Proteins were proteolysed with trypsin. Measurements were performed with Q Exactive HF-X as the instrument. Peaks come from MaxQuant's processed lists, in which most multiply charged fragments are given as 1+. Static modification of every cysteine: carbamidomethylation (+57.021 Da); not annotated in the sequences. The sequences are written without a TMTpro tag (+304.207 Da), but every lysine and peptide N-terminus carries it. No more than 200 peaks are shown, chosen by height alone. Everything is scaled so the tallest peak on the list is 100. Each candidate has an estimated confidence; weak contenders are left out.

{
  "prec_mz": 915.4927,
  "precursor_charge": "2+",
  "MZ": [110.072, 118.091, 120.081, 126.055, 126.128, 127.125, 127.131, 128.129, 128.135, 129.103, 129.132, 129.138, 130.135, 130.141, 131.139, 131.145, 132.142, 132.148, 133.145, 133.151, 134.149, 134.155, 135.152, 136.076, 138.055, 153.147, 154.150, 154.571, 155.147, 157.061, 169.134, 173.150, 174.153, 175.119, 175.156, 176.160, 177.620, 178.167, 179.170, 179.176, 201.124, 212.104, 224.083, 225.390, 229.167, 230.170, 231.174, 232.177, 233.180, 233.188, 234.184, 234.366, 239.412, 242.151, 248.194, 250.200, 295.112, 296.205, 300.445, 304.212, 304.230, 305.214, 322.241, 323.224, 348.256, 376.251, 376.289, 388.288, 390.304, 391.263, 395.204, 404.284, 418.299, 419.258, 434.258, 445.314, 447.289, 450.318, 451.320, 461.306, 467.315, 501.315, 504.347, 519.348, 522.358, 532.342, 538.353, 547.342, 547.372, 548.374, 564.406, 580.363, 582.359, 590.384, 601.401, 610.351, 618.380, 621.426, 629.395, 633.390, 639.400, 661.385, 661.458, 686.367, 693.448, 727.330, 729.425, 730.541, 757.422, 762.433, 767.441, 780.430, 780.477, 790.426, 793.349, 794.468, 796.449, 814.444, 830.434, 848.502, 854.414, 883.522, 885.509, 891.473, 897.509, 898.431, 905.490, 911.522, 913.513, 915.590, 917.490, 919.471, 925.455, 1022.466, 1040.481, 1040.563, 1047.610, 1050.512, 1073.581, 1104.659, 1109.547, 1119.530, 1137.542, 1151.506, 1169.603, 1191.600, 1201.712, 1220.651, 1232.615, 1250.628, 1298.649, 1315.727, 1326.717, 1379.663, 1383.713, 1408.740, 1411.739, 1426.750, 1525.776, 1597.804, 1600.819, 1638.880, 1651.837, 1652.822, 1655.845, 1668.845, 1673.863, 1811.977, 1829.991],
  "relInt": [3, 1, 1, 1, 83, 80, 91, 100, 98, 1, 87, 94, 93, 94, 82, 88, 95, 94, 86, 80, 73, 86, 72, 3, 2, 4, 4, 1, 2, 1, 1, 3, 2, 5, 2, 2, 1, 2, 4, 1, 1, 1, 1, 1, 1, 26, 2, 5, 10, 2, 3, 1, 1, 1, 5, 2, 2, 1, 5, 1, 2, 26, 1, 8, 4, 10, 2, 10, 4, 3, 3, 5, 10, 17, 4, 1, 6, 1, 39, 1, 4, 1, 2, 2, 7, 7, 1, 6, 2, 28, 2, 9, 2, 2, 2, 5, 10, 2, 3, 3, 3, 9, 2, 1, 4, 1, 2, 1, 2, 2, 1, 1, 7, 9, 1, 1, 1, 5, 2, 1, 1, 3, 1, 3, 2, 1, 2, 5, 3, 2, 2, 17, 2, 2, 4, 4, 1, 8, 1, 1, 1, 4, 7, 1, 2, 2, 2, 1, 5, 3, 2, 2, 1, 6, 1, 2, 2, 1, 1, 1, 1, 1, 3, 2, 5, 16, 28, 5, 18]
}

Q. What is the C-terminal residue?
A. It is lysine (K).

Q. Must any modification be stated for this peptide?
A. No, there is none to report.

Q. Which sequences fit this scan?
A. NLEEEMSLEK
Confidence: 0.99
Competing matches: none

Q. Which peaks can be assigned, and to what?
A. reporter ion at 126.13, reporter ion at 127.13, reporter ion at 127.13, reporter ion at 128.13, reporter ion at 128.14, reporter ion at 129.13, reporter ion at 129.14, reporter ion at 130.14, reporter ion at 130.14, reporter ion at 131.14, reporter ion at 131.15, reporter ion at 132.14, reporter ion at 132.15, reporter ion at 133.15, reporter ion at 133.15, reporter ion at 134.15, reporter ion at 134.16, reporter ion at 135.15, tag ion at 305.21, a1 at 391.26, b1 at 419.26, y1 at 451.32, a2 at 504.35, b2 at 532.34, y2 at 580.36, a3 at 633.39, b3 at 661.39, y3 at 693.45, a4 at 762.43, y4 at 780.48, b4 at 790.43, a5 at 891.47, y5 at 911.52, b5 at 919.47, y6 at 1040.56, b6 at 1050.51, a7 at 1109.55, b7-18 at 1119.53, b7 at 1137.54, y7 at 1169.60, b8-18 at 1232.62, b8 at 1250.63, y8 at 1298.65, b9 at 1379.66, y9 at 1411.74, p at 1829.99

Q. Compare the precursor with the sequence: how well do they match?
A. Against the calculated m/z of 915.4942, the error is -1.6 ppm.

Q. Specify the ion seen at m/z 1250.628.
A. For m/z 1250.628, the assignment is b8: the first 8 residues (NLEEEMSL), charge 1+.

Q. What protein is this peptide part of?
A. Synaptojanin-1 (SYNJ1, O43426), residues 976 to 985.